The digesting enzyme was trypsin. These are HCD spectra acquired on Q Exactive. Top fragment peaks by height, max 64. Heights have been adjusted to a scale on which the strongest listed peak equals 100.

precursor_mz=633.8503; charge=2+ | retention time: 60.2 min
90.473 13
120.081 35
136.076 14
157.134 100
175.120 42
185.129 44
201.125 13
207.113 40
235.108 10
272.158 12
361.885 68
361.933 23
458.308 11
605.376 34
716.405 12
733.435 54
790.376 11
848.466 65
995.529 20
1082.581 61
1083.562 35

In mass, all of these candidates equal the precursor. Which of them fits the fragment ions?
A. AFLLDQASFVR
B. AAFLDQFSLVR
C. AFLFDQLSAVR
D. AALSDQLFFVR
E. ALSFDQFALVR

E, i.e. ALSFDQFALVR.

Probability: 0.99
Fragment matches:
175.120	y1
458.308	y4
605.376	y5
733.435	y6
848.466	y7
995.529	y8
1082.581	y9
185.129	b2
272.158	b3
716.405	y6-NH3
157.134	a2
201.125	int(LS)
207.113	int(SF-CO)
235.108	int(SF)
120.081	imm(F)